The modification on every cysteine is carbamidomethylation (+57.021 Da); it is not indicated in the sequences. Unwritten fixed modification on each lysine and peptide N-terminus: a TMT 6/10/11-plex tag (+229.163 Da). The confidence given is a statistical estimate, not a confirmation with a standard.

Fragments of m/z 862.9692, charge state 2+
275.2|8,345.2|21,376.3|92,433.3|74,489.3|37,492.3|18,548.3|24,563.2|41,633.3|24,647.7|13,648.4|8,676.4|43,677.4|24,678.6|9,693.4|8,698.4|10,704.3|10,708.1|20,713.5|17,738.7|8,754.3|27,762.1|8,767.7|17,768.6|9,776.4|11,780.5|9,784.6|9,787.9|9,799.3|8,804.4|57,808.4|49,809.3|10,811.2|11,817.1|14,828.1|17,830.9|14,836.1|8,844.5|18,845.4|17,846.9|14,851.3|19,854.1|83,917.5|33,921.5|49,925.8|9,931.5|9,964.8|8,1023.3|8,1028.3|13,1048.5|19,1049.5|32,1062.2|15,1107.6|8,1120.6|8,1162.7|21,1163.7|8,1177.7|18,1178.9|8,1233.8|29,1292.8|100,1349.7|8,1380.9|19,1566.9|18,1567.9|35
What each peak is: b9 at 1292.8 | y1 at 376.3 | parent-18^2+ at 854.1 | y2 at 433.3 | b5 at 804.4 | y6 at 921.5 | y5 at 808.4 | b4 at 676.4 | b3 at 563.2 | b6 at 917.5 | y7 at 1049.5 | y3 at 548.3 | y4 at 677.4 | b1 at 345.2 | y8 at 1162.7 | b7 at 1048.5 | b2 at 492.3 | b8 at 1177.7 | y5 iso1 at 809.3 | y4 iso1 at 678.6 | y8 iso1 at 1163.7 | b10 at 1349.7 | a4 at 648.4
Best match: DFALQLMEDGK, 99%
Theoretical neutral mass: 1723.9221 Da | Cleavages seen: 10 of 10 | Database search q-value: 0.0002 | From protein: Guanylate-binding protein 2 (PAPYR_4649, A0ABQ8ULM7) | Species: Paratrimastix pyriformis | Neutral mass: 1723.924 Da | Residues the ladder does not order: none

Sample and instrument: Source organism: Paratrimastix pyriformis. Sample conditions: material: cells; tmt channels: differential centrifugation subcellular fractions (LOPIT). Proteolysis was carried out with trypsin. Acquired on Orbitrap Fusion with CID. Fragment m/z values are accurate only to about 0.5.